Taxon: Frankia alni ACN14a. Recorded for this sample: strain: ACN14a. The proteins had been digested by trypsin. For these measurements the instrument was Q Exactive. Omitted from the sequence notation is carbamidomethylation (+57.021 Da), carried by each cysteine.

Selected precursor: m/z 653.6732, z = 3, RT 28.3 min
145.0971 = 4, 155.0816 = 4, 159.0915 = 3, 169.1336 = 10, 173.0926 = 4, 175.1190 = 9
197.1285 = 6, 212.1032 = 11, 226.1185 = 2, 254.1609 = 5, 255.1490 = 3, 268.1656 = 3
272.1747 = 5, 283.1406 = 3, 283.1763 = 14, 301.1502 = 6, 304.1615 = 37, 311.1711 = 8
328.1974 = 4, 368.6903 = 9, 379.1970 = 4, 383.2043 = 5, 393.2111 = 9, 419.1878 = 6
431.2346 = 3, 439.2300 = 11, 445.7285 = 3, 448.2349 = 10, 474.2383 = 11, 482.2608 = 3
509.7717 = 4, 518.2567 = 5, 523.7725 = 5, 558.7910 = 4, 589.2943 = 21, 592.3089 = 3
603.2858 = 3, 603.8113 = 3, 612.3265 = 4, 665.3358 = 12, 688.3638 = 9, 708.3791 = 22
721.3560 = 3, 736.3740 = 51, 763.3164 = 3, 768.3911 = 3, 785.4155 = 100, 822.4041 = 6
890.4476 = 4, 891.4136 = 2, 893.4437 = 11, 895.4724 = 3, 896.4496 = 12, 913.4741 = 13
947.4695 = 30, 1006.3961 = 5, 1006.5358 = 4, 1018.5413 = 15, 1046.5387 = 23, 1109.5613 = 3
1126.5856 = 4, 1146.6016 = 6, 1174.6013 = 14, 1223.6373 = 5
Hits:
* RPEGPQAPGGVQPVAVDER	0.99
Mods: none
Monoisotopic mass: 1957.9970 Da
Precursor error: +0.4 ppm
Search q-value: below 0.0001
From protein: Phosphatase (FRAAL2854, Q0RLV6)
Taxon: Frankia alni
Assignments:
785.4155  y7
736.3740  b7
304.1615  y2
947.4695  b10
1046.5387  b11
708.3791  a7
589.2943  y5
1018.5413  a11
1174.6013  b12
913.4741  y8
665.3358  b6
896.4496  y8-NH3
474.2383  b10++
212.1032  b4-NH3++
439.2300  internal PGGVQ
893.4437  y18-NH3++
448.2349  y8-H2O++
169.1336  internal PV-CO
393.2111  y7++
368.6903  b7++
175.1190  y1
688.3638  y6
311.1711  internal PGGV
419.1878  y3
1146.6016  a12
197.1285  internal PV
518.2567  y4
383.2043  b3
1223.6373  y12
254.1609  b2
523.7725  b11++
1126.5856  y11
612.3265  y12++
890.4476  b9
155.0816  internal GP
445.7285  b9++
283.1406  internal GPQ
482.2608  internal PVAVD
768.3911  y7-NH3
603.8113  y12-NH3++
268.1656  internal PVA
1109.5613  y11-NH3
226.1185  internal PQ